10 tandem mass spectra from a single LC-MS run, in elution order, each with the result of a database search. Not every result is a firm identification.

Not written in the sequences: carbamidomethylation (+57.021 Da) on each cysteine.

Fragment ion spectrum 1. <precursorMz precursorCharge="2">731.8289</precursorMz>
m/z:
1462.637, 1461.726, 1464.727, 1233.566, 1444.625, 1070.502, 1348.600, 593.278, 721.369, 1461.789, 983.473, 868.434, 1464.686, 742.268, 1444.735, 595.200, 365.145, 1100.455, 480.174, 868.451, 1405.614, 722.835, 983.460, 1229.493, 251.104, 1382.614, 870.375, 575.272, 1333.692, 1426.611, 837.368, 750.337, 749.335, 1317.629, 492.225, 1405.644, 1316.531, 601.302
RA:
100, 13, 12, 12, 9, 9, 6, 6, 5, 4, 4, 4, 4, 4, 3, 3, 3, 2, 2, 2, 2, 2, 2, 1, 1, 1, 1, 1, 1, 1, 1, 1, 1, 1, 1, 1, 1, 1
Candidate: GGDYSDFKTEESK
Match confidence: 99%
Not ruled out: none in contention
Theoretical neutral mass: 1461.6260 Da
Bond coverage: 11 of 12
Observed mass: 1461.643 Da
Identified fragments:
* 1462.637 = precursor
* 1233.566 = y10
* 1070.502 = y9
* 1348.600 = y11
* 593.278 = y5
* 721.369 = y6
* 983.473 = y8
* 868.434 = y7
* 742.268 = b7
* 595.200 = b6
* 1100.455 = b10
* 480.174 = b5
* 1405.614 = y12
* 1229.493 = b11
* 575.272 = y5-H2O
* 1316.531 = b12

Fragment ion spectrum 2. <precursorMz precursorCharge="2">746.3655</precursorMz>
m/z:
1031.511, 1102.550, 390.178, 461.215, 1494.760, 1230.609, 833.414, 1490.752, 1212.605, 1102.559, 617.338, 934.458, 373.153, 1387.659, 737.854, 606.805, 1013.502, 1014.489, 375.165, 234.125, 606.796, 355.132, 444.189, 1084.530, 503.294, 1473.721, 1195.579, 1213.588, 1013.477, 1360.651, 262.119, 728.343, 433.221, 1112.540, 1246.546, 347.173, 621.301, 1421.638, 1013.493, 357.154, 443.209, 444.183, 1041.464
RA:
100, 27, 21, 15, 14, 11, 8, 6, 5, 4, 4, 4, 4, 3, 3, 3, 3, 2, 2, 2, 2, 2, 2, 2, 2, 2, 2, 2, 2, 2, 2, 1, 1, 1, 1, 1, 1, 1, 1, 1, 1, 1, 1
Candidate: NFQAPTSENIQSR
Match confidence: 99%
Not ruled out: none in contention
Theoretical neutral mass: 1490.7114 Da
Bond coverage: 7 of 12
Observed mass: 1490.716 Da
Identified fragments:
* 1031.511 = y9
* 1102.550 = y10
* 390.178 = b3
* 461.215 = b4
* 1230.609 = y11
* 833.414 = y7
* 1212.605 = y11-H2O
* 617.338 = y5
* 934.458 = y8
* 373.153 = b3-NH3
* 737.854 = precursor-NH3 2+
* 606.805 = y11-H2O 2+
* 1013.502 = y9-H2O
* 1014.489 = y9-NH3
* 234.125 = a2
* 444.189 = b4-NH3
* 1084.530 = y10-H2O
* 503.294 = y4
* 1213.588 = y11-NH3
* 1360.651 = y12-NH3
* 262.119 = b2
* 728.343 = b7-H2O
* 433.221 = a4
* 347.173 = int(FQA)
* 443.209 = b4-H2O

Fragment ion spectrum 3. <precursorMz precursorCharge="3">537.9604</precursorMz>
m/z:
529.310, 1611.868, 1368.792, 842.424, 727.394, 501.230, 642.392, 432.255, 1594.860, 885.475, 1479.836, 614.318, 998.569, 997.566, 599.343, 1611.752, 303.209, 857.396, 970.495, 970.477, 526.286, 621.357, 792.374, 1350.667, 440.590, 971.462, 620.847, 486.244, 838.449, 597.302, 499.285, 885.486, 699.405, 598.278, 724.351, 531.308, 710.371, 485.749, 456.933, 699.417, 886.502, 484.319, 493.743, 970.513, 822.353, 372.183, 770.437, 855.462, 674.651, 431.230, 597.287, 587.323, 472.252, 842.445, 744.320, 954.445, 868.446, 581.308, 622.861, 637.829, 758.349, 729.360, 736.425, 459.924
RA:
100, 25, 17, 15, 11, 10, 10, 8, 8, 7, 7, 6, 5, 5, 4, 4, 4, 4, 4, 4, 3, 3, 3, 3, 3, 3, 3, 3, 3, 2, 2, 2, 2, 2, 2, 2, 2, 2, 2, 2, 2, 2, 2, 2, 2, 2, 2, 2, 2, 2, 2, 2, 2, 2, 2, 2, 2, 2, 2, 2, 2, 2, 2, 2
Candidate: NQ(+0.98)KEIIDQIPEKR
Match confidence: 75%
Not ruled out: N(+0.98)QKEIIDQIPEKR - 20%
The peaks do not settle the modification site.
Observed mass: 1610.859 Da
Identified fragments for the leading candidate:
* 529.310 = y4
* 1611.868 = precursor
* 1368.792 = y11
* 842.424 = b7
* 727.394 = b6
* 501.230 = b4
* 642.392 = y5
* 432.255 = y3
* 885.475 = y7
* 1479.836 = y12-H2O
* 614.318 = b5
* 998.569 = y8
* 303.209 = y2
* 970.477 = b8
* 620.847 = y10 2+
* 699.405 = a6
* 710.371 = b6-NH3
* 485.749 = b8 2+
* 456.933 = y11 3+
* 372.183 = b3
* 770.437 = y6
* 597.287 = b5-NH3
* 868.446 = y7-NH3

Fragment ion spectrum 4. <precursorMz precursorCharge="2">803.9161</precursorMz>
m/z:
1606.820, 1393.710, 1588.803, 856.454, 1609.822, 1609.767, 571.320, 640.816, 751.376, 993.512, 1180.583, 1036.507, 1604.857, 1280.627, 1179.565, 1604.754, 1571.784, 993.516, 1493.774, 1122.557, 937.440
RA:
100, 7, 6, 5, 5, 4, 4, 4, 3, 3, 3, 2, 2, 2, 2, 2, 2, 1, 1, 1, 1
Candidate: NVLTGEHGEVPAVQ(+0.98)R
Match confidence: 95%
Not ruled out: none in contention
Theoretical neutral mass: 1605.8111 Da
Bond coverage: 7 of 14
Observed mass: 1605.818 Da
Identified fragments:
* 1606.820 = precursor
* 1393.710 = y13
* 856.454 = y8
* 571.320 = y5
* 640.816 = y12 2+
* 751.376 = b7
* 993.512 = y9
* 1036.507 = b10
* 1280.627 = y12
* 1122.557 = y10
* 937.440 = b9

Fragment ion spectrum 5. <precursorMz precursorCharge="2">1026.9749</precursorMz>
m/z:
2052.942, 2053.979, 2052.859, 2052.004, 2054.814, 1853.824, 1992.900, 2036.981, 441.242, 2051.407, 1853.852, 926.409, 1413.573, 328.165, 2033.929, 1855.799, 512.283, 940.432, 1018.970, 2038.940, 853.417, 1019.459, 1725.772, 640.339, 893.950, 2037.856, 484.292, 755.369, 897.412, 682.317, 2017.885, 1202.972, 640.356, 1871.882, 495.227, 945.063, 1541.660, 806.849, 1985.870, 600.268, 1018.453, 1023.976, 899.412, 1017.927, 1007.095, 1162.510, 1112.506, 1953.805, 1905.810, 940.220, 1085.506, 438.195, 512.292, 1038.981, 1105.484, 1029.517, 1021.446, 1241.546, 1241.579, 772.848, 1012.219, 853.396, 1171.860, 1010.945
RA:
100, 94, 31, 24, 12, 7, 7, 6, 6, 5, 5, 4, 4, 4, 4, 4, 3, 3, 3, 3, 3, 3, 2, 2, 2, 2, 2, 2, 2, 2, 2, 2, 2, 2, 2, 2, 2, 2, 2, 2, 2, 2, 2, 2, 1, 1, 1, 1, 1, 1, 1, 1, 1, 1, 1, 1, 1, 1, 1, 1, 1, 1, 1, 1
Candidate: AQQIAQN(+0.98)GESQNTYEGWK
Match confidence: 90%
Not ruled out: none in contention
Theoretical neutral mass: 2051.9185 Da
Bond coverage: 10 of 17
Observed mass: 2051.935 Da
Identified fragments:
* 2052.942 = precursor
* 1853.824 = y16
* 441.242 = b4
* 1413.573 = y12
* 328.165 = b3
* 512.283 = b5
* 1725.772 = y15
* 640.339 = b6
* 484.292 = a5
* 755.369 = b7
* 897.412 = y7
* 682.317 = y5
* 1541.660 = y13
* 806.849 = y14 2+
* 1018.453 = precursor-NH3 2+
* 1112.506 = y9
* 1241.546 = y10

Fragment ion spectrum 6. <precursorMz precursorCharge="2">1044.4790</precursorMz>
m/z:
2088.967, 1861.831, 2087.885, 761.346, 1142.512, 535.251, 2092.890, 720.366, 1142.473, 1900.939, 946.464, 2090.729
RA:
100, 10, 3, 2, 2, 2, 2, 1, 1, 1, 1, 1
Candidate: LNPASNYSVSEQ(+0.98)VYSTGDR
Match confidence: 40%
Not ruled out: LN(+0.98)PASNYSVSEQVYSTGDR - 5%
The peaks do not settle the modification site.
Observed mass: 2086.943 Da
Identified fragments for the leading candidate:
* 1142.512 = y10
* 535.251 = y5
* 946.464 = b9

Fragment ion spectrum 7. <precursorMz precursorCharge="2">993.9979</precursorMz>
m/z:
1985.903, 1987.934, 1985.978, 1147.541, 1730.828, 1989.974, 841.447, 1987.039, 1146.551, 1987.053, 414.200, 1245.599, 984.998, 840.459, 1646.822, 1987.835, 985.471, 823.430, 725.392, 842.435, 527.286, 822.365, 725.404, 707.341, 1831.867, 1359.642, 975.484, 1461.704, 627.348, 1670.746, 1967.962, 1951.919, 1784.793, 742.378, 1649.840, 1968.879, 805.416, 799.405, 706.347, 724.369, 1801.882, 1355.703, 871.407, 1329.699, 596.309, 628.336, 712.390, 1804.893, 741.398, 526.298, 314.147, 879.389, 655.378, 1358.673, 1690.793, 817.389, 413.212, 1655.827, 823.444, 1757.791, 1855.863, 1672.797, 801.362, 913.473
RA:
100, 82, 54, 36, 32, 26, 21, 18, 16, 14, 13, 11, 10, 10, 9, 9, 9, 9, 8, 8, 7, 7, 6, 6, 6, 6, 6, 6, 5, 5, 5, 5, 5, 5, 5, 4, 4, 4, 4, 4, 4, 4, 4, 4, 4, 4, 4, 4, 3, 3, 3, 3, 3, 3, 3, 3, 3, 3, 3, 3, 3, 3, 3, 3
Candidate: ANQVITN(+0.98)VPNIDMNSDLK
Match confidence: 65%
Not ruled out: ANQ(+0.98)VITNVPNIDMNSDLK - 15%; AN(+0.98)QVITNVPNIDMNSDLK - 5%
The peaks do not settle the modification site.
Observed mass: 1985.981 Da
Identified fragments for the leading candidate:
* 841.447 = b8
* 1146.551 = y10
* 1245.599 = y11
* 984.998 = precursor-H2O 2+
* 985.471 = precursor-NH3 2+
* 823.430 = b8-H2O
* 822.365 = y7
* 707.341 = y6
* 1461.704 = y13
* 627.348 = b6
* 742.378 = b7
* 724.369 = b7-H2O
* 1801.882 = y16
* 526.298 = b5
* 314.147 = b3
* 413.212 = b4
* 1655.827 = y15-H2O

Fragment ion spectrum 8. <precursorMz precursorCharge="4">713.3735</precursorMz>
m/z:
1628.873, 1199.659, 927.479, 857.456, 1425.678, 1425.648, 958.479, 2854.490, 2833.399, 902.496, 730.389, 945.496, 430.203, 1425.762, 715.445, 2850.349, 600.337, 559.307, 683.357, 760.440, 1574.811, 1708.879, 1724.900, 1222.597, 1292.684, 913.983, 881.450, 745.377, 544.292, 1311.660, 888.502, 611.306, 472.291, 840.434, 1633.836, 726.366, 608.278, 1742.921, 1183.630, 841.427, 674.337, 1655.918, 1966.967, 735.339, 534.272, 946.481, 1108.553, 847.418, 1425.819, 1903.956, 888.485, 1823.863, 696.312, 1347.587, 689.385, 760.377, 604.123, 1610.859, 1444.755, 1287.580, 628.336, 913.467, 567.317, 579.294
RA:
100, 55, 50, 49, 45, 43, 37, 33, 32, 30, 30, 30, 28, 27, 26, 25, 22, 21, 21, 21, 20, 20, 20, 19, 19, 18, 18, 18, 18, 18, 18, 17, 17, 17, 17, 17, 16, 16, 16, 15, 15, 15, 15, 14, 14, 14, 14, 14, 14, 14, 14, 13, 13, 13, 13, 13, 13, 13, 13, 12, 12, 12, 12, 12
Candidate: KSQ(+0.98)TIDALSYNPANFPTVNVEKIDGK
Match confidence: 85%
Not ruled out: none in contention
Theoretical neutral mass: 2849.4447 Da
Bond coverage: 9 of 25
Observed mass: 2849.465 Da
Identified fragments:
* 1628.873 = y15
* 1199.659 = y11
* 927.479 = b9-H2O
* 902.496 = y8
* 945.496 = b9
* 600.337 = y11 2+
* 559.307 = b5
* 1724.900 = y16-H2O
* 1222.597 = b11
* 745.377 = b7
* 1742.921 = y16
* 841.427 = b8-NH3
* 674.337 = b6
* 1108.553 = b10
* 689.385 = y6
* 1610.859 = y15-H2O

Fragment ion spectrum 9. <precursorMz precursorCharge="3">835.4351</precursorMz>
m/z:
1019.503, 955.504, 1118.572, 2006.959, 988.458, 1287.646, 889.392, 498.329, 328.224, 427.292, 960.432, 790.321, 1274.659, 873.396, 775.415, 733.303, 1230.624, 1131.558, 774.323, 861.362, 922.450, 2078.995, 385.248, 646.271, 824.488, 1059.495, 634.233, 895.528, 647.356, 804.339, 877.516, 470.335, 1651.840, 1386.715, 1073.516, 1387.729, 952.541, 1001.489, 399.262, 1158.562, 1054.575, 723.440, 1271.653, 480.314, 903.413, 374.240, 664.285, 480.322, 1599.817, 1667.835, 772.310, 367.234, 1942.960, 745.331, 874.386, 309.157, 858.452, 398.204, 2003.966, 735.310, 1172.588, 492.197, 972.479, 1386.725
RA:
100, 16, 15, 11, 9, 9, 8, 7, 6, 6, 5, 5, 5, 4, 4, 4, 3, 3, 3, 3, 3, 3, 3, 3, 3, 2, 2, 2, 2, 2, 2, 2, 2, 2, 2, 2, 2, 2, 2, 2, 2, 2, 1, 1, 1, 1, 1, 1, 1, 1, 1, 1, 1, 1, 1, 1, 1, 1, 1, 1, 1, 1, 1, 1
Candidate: QISQHAHSEIVGMLPEANWISR via the M+1 peak
Match confidence: 50%
Not ruled out: FLVM(+15.99)SETAYKSLQTDQVSAIEK - 5%
More than one sequence is compatible with the scan.
Observed mass: 2503.283 Da (M+1 peak)
Identified fragments for the leading candidate:
* 1287.646 = b12
* 1230.624 = b11
* 1131.558 = b10
* 1942.960 = b18
* 972.479 = y8

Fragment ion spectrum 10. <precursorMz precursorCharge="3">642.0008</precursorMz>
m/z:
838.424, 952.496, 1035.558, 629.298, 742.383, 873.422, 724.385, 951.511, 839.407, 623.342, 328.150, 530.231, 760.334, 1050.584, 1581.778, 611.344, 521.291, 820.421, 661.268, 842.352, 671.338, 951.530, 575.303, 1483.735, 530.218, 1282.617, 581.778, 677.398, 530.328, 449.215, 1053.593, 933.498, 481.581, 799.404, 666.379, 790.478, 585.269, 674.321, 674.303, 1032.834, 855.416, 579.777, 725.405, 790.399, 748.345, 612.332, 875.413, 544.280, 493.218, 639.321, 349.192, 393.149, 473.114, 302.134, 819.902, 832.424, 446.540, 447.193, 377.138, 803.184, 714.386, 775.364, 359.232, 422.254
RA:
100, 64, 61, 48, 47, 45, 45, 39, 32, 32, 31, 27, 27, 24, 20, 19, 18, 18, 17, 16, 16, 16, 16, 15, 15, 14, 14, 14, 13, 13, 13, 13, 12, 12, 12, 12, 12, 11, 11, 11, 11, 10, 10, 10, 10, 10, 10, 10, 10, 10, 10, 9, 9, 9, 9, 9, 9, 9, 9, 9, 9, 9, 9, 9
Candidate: VIMPTEAMVLNTFESIK via the M+1 peak
Match confidence: 90%
Not ruled out: none in contention
Theoretical neutral mass: 1921.9893 Da
Bond coverage: 8 of 16
Observed mass: 1922.981 Da (M+1 peak)
Identified fragments:
* 838.424 = y7
* 629.298 = int(PTEAMV)
* 742.383 = b7
* 873.422 = b8
* 724.385 = y6
* 951.511 = y8
* 623.342 = y5
* 328.150 = int(PTE)
* 1050.584 = y9
* 820.421 = y7-H2O
* 671.338 = b6
* 933.498 = y8-H2O
* 855.416 = b8-H2O
* 790.399 = y14 2+
* 302.134 = int(TEA)
* 714.386 = a7

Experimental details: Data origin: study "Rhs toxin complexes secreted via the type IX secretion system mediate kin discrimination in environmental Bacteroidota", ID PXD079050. The origin of the sample is Chryseobacterium nematophagum. Recorded for this sample: material: culture supernatant (secreted proteins); time: overnight culture; extract: TCA precipitation. Cleaved with trypsin. Data were collected on timsTOF HT.